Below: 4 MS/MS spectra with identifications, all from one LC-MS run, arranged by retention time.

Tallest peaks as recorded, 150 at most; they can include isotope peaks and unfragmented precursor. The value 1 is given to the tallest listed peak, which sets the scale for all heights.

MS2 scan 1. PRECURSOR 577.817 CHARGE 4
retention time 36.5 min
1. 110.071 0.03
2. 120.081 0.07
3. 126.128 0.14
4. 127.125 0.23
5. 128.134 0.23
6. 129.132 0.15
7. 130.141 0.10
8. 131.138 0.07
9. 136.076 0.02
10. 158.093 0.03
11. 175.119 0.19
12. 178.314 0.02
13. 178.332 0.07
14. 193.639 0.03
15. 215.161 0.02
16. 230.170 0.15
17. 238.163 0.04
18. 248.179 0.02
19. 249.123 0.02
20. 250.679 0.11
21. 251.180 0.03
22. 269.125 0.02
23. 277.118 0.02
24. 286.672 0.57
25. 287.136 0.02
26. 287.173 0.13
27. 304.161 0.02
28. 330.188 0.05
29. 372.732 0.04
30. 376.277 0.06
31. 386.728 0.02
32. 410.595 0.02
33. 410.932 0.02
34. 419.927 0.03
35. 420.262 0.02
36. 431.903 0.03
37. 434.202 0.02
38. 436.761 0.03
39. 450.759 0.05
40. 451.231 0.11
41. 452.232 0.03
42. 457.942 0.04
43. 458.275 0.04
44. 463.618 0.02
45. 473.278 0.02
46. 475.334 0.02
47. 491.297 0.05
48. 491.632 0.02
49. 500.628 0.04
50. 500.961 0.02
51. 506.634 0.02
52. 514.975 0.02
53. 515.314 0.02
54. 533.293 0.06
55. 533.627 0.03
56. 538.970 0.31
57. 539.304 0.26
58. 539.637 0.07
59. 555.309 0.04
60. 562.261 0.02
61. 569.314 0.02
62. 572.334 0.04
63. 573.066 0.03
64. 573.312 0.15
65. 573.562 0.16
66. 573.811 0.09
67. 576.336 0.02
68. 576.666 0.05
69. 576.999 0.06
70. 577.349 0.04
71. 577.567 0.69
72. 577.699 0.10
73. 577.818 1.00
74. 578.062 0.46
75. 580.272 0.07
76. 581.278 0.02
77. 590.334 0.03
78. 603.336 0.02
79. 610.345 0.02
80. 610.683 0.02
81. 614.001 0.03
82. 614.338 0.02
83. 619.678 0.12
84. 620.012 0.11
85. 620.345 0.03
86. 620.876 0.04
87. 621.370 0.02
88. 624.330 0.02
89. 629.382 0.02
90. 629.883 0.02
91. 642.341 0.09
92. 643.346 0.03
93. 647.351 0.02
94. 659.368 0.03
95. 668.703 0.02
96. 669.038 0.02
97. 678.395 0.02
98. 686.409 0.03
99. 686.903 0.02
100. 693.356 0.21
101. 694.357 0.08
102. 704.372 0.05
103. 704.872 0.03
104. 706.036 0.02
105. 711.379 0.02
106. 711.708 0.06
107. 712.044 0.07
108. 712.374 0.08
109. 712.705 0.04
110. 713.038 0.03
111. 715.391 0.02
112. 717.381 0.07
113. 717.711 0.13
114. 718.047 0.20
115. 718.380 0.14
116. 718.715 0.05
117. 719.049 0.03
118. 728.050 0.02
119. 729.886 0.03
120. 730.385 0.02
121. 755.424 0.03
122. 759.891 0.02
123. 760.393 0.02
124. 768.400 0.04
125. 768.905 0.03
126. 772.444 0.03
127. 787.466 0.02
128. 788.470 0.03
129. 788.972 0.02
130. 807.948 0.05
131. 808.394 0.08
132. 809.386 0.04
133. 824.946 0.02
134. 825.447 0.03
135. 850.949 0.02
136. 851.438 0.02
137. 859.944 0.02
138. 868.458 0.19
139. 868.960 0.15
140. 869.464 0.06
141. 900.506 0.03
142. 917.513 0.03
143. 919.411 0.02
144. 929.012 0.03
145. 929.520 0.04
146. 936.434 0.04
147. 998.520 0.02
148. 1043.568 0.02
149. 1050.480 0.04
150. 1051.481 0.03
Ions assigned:
120.081 imm F
126.128 reporter
127.125 reporter
128.134 reporter
129.132 reporter
130.141 reporter
131.138 reporter
158.093 y1-17
175.119 y1
193.639 b1^2+
230.170 whole tag
249.123 internal-EF-28
277.118 internal-EF
286.672 b3^2+
287.136 y2-17
287.173 b3^2+ 13C
304.161 y2
330.188 b4^2+
386.728 b5^2+
419.927 b7^3+
420.262 b7^3+ 13C
434.202 y3-17
450.759 b6^2+
451.231 y3
452.232 y3 13C
457.942 b8^3+
458.275 b8^3+ 13C
500.628 b9^3+
500.961 b9^3+ 13C
538.970 b10^3+
539.304 b10^3+ 13C
539.637 b10^3+ 13C2
555.309 b3-17
562.261 y4-18
572.334 b3
573.066 precursor-18^4+
573.312 precursor-17^4+
573.562 precursor-17^4+ 13C
573.811 precursor-17^4+ 13C2
577.567 precursor^4+
577.818 precursor^4+ 13C
580.272 y4
581.278 y4 13C
619.678 b12^3+
620.012 b12^3+ 13C
620.345 b12^3+ 13C2
620.876 b7-17^2+
629.382 b7^2+
629.883 b7^2+ 13C
642.341 b4-17
643.346 b4-17 13C
659.368 b4
668.703 b13^3+
669.038 b13^3+ 13C
686.409 b8^2+
693.356 y5
694.357 y5 13C
704.372 y9^2+
704.872 y9^2+ 13C
711.708 b14^3+
712.044 b14^3+ 13C
712.374 b14^3+ 13C2
712.705 b14^3+ 13C3
715.391 internal-K(tmt)NQD
755.424 b5-17
759.891 y10-17^2+
760.393 y10-17^2+ 13C
768.400 y10^2+
768.905 y10^2+ 13C
772.444 b5
807.948 b10^2+
808.394 y6
824.946 y11^2+
825.447 y11^2+ 13C
859.944 y12-17^2+
868.458 y12^2+
868.960 y12^2+ 13C
869.464 y12^2+ 13C2
900.506 b6
919.411 y7-17
929.012 b12^2+
929.520 b12^2+ 13C
936.434 y7
1050.480 y8
1051.481 y8 13C
Peptide: (tmt)-RADSLQK(tmt)NQDLEFER via the M+1 peak
Probability: 0.99
Close rivals: n/a
Elemental formula: C93[13C]8H165N27[15N]2O32
Intensity explained: 73%
Protein's organism: Homo sapiens

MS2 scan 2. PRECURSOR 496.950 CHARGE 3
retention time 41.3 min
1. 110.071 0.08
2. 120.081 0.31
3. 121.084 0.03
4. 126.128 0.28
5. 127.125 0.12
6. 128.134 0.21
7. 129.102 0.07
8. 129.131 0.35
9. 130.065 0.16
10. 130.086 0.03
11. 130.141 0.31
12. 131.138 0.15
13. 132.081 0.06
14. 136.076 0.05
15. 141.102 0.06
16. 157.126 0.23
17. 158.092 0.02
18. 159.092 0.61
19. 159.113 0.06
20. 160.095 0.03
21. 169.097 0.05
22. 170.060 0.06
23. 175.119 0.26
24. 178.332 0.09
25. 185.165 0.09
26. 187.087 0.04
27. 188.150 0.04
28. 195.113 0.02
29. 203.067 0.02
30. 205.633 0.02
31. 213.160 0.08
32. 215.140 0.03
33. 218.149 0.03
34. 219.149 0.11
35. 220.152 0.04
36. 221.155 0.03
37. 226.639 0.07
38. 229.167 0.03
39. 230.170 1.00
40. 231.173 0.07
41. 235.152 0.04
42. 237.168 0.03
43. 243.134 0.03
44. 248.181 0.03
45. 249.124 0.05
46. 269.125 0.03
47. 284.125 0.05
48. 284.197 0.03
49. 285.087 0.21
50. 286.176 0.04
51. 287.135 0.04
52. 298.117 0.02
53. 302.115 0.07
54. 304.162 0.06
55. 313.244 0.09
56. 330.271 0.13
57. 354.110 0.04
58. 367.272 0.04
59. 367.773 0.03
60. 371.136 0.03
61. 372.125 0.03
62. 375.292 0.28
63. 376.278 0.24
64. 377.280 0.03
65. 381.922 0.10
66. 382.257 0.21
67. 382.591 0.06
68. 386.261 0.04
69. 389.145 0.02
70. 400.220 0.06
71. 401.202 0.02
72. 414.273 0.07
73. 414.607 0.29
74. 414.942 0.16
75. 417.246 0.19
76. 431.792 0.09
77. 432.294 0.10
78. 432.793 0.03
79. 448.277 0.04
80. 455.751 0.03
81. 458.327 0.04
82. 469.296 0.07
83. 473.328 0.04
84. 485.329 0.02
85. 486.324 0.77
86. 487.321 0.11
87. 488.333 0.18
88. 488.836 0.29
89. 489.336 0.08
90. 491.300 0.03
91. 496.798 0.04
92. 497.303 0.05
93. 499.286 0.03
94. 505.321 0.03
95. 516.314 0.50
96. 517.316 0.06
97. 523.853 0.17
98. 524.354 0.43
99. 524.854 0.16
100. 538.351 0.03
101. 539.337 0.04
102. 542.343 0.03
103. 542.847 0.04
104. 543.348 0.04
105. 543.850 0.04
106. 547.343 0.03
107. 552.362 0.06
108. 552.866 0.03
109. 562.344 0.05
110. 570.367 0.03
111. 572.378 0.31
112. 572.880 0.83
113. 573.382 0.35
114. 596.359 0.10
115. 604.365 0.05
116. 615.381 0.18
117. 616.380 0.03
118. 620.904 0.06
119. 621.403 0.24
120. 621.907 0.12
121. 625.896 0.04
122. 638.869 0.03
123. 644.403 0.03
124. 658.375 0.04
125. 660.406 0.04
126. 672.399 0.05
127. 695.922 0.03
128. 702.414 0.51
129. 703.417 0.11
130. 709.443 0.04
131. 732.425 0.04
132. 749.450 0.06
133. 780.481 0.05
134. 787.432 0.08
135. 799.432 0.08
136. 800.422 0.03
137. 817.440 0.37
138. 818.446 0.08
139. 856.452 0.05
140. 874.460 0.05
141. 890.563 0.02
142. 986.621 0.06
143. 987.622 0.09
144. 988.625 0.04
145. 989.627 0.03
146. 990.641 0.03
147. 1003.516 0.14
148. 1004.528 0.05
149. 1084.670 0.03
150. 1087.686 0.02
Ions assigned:
126.128 reporter
127.125 reporter
128.134 reporter
129.131 reporter
130.141 reporter
131.138 reporter
158.092 y1-17
159.092 imm W
160.095 imm W 13C
175.119 y1
230.170 whole tag
231.173 whole tag 13C
235.152 b2-17^2+
286.176 internal-SVV
287.135 y2-17
304.162 y2
330.271 a1
371.136 internal-WDS-18
389.145 internal-WDS
400.220 y3-17
401.202 internal-DSVV
417.246 y3
458.327 a2
469.296 b2-17
486.324 b2
499.286 y4-17
516.314 y4
517.316 y4 13C
615.381 y5
616.380 y5 13C
644.403 a3
672.399 b3
702.414 y6
703.417 y6 13C
787.432 b4
799.432 y7-18
800.422 y7-17
817.440 y7
818.446 y7 13C
856.452 b5-18
874.460 b5
1003.516 y8
1004.528 y8 13C
Peptide: K(tmt)QWDSVVLER
Probability: 0.99
Close rivals: n/a
Elemental formula: C64[13C]4H110N17[15N]O19
Intensity explained: 44%
Protein's organism: Homo sapiens

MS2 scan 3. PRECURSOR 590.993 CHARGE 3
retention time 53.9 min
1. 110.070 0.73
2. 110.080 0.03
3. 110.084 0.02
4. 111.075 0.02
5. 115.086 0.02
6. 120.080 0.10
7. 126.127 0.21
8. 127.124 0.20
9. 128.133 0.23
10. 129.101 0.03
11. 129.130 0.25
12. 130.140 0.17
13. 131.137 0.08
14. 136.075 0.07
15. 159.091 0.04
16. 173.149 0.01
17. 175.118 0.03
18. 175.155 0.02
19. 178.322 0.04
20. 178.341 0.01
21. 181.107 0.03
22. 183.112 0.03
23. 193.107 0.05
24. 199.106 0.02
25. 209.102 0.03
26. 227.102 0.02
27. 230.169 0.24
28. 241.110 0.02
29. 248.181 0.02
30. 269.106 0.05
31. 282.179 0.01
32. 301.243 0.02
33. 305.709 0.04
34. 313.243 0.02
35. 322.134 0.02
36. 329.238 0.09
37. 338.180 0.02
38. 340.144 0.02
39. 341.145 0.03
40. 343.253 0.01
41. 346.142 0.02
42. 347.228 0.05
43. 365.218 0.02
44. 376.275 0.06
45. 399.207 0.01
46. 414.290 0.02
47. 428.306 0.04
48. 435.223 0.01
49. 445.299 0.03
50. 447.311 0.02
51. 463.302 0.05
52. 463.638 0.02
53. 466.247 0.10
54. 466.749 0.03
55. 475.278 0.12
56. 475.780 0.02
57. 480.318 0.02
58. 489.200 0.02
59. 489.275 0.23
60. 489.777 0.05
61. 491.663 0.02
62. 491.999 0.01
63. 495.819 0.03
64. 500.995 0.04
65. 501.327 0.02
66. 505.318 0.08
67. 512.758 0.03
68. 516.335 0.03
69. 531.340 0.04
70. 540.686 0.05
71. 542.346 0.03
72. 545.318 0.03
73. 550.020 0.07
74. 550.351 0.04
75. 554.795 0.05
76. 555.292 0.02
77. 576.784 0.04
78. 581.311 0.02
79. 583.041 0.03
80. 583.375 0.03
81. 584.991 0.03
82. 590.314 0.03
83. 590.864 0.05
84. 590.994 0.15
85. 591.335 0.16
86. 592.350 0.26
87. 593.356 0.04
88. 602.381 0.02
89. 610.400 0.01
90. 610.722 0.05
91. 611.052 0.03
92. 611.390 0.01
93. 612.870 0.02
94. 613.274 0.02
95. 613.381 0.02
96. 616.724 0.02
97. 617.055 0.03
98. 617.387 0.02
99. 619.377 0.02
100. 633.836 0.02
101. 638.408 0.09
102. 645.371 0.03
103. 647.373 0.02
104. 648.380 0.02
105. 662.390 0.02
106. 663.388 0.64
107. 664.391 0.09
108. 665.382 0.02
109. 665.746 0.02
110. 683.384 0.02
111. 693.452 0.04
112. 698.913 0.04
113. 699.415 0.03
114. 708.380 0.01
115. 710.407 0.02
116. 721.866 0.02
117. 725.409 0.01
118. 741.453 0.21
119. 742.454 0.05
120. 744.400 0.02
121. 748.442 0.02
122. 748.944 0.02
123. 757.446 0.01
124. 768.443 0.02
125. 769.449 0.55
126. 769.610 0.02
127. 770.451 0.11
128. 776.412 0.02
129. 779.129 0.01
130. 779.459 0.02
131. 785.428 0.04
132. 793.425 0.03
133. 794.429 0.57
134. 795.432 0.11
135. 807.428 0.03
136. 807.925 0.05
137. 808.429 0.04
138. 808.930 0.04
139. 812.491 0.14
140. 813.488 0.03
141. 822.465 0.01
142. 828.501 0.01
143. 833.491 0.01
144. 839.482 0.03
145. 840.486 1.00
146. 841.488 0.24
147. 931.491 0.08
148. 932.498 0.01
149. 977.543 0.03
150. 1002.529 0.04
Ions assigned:
110.070 imm H
111.075 imm H 13C
126.127 reporter
127.124 reporter
128.133 reporter
129.130 reporter
130.140 reporter
131.137 reporter
181.107 internal-AH-28
209.102 internal-AH
230.169 whole tag
241.110 internal-HM-28
269.106 internal-HM
301.243 a1
329.238 b1
340.144 internal-MAH
428.306 b2
445.299 internal-SK(tmt)
466.247 y6^2+
466.749 y6^2+ 13C
489.275 b7^2+
489.777 b7^2+ 13C
505.318 y2
516.335 internal-ASK(tmt)
554.795 b8^2+
555.292 b8^2+ 13C
581.311 b9-18^2+
584.991 precursor-18^3+
590.994 precursor^3+
633.836 b10^2+
638.408 b4
645.371 y4-18
647.373 internal-MASK(tmt)
663.388 y4
664.391 y4 13C
721.866 y11^2+
741.453 a5
742.454 a5 13C
769.449 b5
770.451 b5 13C
776.412 y5-18
794.429 y5
795.432 y5 13C
812.491 a6
813.488 a6 13C
840.486 b6
841.488 b6 13C
931.491 y6
932.498 y6 13C
977.543 b7
1002.529 y7
Peptide: (tmt)-VVD(-h2o)LMAHMASK(tmt)E
Probability: 0.90
Close rivals: n/a
Elemental formula: C72[13C]8H133N17[15N]2O21S2
Intensity explained: 70%
Protein's organism: Homo sapiens

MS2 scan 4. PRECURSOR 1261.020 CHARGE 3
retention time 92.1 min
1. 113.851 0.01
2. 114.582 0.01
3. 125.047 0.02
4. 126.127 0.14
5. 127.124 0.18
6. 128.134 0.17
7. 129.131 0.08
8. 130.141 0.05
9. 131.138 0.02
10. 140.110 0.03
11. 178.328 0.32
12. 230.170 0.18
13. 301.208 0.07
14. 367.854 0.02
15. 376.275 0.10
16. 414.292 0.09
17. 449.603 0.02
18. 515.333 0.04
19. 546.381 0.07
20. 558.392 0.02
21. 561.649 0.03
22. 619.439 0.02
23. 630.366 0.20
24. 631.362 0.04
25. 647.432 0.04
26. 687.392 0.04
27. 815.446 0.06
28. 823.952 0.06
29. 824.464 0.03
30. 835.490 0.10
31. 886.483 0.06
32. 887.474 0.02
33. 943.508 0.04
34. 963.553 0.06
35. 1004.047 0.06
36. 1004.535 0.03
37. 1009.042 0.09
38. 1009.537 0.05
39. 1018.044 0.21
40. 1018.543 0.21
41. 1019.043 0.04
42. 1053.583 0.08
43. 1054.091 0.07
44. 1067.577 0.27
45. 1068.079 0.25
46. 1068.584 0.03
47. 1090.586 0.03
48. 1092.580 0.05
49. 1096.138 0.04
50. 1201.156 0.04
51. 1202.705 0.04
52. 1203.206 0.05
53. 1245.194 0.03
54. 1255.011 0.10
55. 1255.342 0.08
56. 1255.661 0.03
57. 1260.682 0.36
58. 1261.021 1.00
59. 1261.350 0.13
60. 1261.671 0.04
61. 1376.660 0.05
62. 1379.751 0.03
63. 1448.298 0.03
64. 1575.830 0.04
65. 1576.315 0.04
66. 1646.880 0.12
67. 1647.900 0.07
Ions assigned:
126.127 reporter
127.124 reporter
128.134 reporter
129.131 reporter
130.141 reporter
131.138 reporter
230.170 whole tag
301.208 b1
376.275 y1
414.292 b2
515.333 b3
546.381 y3
630.366 b4
647.432 y4
687.392 b5
815.446 b6
823.952 y14^2+
835.490 y6
886.483 b7
943.508 b8
963.553 y7
1009.042 b16-18^2+
1009.537 b16-18^2+ 13C
1018.044 b16^2+
1018.543 b16^2+ 13C
1019.043 b16^2+ 13C2
1067.577 b17^2+
1068.079 b17^2+ 13C
1068.584 b17^2+ 13C2
1090.586 b9
1092.580 y8
1201.156 b20^2+
1202.705 y19^2+
1203.206 y19^2+ 13C
1255.011 precursor-17^3+
1255.342 precursor-17^3+ 13C
1260.682 precursor^3+
1261.021 precursor^3+ 13C
1261.350 precursor^3+ 13C2
1376.660 b12
1379.751 y11
1575.830 y27^2+
1646.880 y14
Peptide: (tmt)-AITDGQAGFGNDTLSK(tmt)VPGISSIEQGMTGLK(tmt) via the M+1 peak
Probability: 0.99
Close rivals: n/a
Elemental formula: C156[13C]12H278N39[15N]3O53S
Intensity explained: 82%
Protein's organism: Homo sapiens

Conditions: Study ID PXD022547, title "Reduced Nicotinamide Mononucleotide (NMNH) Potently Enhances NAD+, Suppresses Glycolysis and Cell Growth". Species sampled: Homo sapiens. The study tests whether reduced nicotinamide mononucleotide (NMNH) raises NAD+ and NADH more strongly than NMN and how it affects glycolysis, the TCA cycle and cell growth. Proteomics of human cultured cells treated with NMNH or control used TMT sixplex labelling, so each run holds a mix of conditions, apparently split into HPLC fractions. Proteins extracted in 8 M urea, reduced, alkylated, trypsin digested 14 h, TMT sixplex labelled, pooled, desalted, HPLC fractionated; nano-LC-MS/MS on Orbitrap Fusion Lumos in data-dependent acquisition. Digestion enzyme: trypsin. MS2 spectra: HCD, acquired on Orbitrap Fusion Lumos.